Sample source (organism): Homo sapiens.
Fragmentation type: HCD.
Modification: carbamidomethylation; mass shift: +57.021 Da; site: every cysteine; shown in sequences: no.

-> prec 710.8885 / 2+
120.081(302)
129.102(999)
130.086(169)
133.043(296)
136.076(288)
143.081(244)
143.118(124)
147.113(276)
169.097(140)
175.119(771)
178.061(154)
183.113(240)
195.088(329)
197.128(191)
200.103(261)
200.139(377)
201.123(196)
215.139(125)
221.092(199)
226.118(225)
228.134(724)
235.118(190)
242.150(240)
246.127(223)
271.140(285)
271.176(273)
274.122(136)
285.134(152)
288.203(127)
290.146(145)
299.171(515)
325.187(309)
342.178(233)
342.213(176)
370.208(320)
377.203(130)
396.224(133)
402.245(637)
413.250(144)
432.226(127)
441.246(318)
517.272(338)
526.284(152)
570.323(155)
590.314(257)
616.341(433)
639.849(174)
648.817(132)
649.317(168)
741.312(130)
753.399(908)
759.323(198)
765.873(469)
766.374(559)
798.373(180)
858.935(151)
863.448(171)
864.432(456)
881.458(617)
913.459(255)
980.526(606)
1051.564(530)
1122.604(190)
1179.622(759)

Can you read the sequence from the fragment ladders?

A neutral mass of 1419.762 Da follows from the precursor at m/z 710.8885 with charge 2+.

y series | from C-terminus | start H2O + H+ (19.018):
y1 175.119: +156.101 = R
y2 288.203: +113.084 = L/I
y3 402.245: +114.042 = N
y4 517.272: +115.027 = D
y5 616.341: +99.069 = V
y6 753.399: +137.058 = H
y7 881.458: +128.059 = Q
y8 980.526: +99.068 = V
y9 1051.564: +71.038 = A
y10 1122.604: +71.040 = A
y11 1179.622: +57.018 = G
The whole peptide (MH+) lies 241.15 above the last y ion, matching a gap that could be L/I + Q

Here is the b series, read from the N-terminus and starting from a proton (1.007):
b2 143.081: +142.074 = maybe A + A
b3 242.150: +99.069 = V
b4 299.171: +57.021 = G
b5 370.208: +71.037 = A
b6 441.246: +71.038 = A

These singly charged ions give only part of the sequence: <142.074>VGAAVQHVDNLR. L = Leu or Ile.

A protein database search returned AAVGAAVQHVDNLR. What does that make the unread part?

142.074 = AA (calculated 142.074)
Total: 1419.758 Da calculated, 1419.762 Da from the precursor.

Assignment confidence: 99%
Annotated peaks:
753.40  y6
175.12  y1
1179.62  y11
228.13  internal-VQ
402.25  y3
881.46  y7
980.53  y8
1051.56  y9
299.17  b4
864.43  y7-NH3
616.34  y5
200.14  internal-VQ-CO
517.27  y4
370.21  b5
441.25  b6
271.18  y2-NH3
200.10  internal-GAA
590.31  y11++
143.08  b2
242.15  b3
1122.60  y10
342.21  a5
639.85  y12++
863.45  y7-H2O
526.28  y9++
413.25  a6
432.23  y7-H2O++
288.20  y2